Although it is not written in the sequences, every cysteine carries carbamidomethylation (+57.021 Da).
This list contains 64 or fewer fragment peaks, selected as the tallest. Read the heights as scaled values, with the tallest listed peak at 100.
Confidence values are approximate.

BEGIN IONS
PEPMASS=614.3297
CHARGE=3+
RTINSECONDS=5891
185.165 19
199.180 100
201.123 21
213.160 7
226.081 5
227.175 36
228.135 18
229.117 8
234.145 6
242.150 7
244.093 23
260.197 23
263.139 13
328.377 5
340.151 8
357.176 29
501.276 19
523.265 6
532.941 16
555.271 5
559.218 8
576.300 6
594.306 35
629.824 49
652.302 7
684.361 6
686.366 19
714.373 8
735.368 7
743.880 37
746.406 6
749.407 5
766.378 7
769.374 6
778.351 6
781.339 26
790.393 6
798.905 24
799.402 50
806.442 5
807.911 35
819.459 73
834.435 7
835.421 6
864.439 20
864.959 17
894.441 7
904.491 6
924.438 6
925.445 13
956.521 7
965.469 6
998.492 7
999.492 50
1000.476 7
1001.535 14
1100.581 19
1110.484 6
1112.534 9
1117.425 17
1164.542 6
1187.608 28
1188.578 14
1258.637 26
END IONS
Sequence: ILQDIASGSHPFSQ(+0.98)VLK [0.99]
Calculated mass: 1839.9731 Da | Share of listed intensity explained: 62% | Bonds covered: 9 of 16 | Organism: Homo sapiens | Observed mass: 1839.967 Da
Fragment assignments: 199.180 is a2; 819.459 is y7; 799.402 is y15-NH3(2+); 629.824 is y12(2+); 743.880 is y14(2+); 227.175 is b2; 594.306 is y11(2+); 807.911 is y15(2+); 357.176 is internal-LQD; 1187.608 is y11; 1258.637 is y12; 798.905 is y15-H2O(2+); 260.197 is y2; 244.093 is internal-QD; 201.123 is internal-DI-CO; 686.366 is y13(2+); 185.165 is internal-VL-CO; 1100.581 is y10; 229.117 is internal-DI; 735.368 is y14-NH3(2+); 213.160 is internal-VL; 242.150 is internal-LQ; 956.521 is y8

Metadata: Species of origin: Homo sapiens. Sample conditions: run type: fraction series; material: cell lysate tryptic digest; method: 2D SCX-RP UHPLC-MS/MS, long gradients; fraction: SCX 50 mM salt step. Protease: trypsin. MS2 fragmentation method: HCD.